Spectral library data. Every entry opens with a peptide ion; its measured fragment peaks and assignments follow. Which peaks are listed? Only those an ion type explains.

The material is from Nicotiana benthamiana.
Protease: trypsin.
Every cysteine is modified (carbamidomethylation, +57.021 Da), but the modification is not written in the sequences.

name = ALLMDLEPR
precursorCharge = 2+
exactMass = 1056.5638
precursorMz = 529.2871
247.074 [8] "int. MD"; 272.170 [16] "y2"; 401.211 [19] "y3"; 437.225 [24] "y7(2+)"; 514.296 [32] "y4"; 629.325 [38] "y5"
657.360 [6] "b6"; 760.366 [75] "y6"; 873.450 [100] "y7"
Confidence in the match: 99%

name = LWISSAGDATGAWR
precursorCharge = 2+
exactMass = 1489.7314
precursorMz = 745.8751
272.173 [26] "a2"; 300.168 [23] "b2"; 489.253 [19] "y4"; 661.333 [54] "y6"; 736.863 [20] "p-H2O(2+)"; 833.389 [87] "y8"
904.432 [57] "y9"; 991.448 [56] "y10"; 1078.492 [100] "y11"; 1191.576 [60] "y12"
Confidence in the match: 99%